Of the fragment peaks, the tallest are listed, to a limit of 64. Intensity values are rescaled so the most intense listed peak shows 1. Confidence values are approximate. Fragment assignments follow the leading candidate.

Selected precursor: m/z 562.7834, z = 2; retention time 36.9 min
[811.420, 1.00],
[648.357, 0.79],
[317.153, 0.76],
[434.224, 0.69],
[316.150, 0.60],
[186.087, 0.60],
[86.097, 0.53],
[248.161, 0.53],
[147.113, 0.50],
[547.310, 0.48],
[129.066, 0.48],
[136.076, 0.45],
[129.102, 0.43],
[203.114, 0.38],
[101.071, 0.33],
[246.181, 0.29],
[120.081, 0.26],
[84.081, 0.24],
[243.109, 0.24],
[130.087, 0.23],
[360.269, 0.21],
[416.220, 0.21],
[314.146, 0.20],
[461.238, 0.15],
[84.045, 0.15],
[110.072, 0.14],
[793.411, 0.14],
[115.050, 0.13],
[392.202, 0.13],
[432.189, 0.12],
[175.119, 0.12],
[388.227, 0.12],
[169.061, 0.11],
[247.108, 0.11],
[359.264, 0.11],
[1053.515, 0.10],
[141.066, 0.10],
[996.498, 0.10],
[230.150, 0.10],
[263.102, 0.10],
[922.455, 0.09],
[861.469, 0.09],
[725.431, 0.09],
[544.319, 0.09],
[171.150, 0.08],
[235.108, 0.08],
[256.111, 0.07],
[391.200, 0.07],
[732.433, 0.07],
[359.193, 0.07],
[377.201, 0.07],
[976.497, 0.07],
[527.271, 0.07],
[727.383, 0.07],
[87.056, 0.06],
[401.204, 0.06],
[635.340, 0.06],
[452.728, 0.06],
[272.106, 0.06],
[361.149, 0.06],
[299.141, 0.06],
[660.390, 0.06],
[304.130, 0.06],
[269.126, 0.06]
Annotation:
ion	m/z
y(1)	147.113
y(2)	248.161
y(3)	377.201
y(4)	434.224
y(5)	547.310
y(6)	648.357
y(7)	811.420
y(9)	996.498
y(10)	1053.515
b(2)	129.066
b(3)	186.087
b(4)	314.146
y(1)-H2O	129.102
y(1)-NH3	130.087
y(2)-H2O	230.150
y(3)-H2O	359.193
y(7)-H2O	793.411
y(8)-NH3	922.455
y(8)-H2O++	461.238
a(2)	101.071
int. GG-CO	87.056
int. GG	115.050
int. GGQ	243.109
int. TLGE	401.204
Imm-E-H2O	84.045
Imm-K-NH3	84.081
Imm-L/I	86.097
Imm-Y	136.076
Rank 1: AGGQYTLGETK - 0.99
PTMs: none
Formula: C48H77N13O18
Cleavages seen: 10 of 10
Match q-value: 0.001
Precursor neutral mass: 1123.552 Da
Order not shown by the fragments: none

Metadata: Source species: Segatella baroniae B14. Recorded for this sample: strain: B14; material: cells; medium: M2-B. Peptides were generated by digestion with trypsin. The spectra come from Q Exactive HF, and fragmentation was by HCD.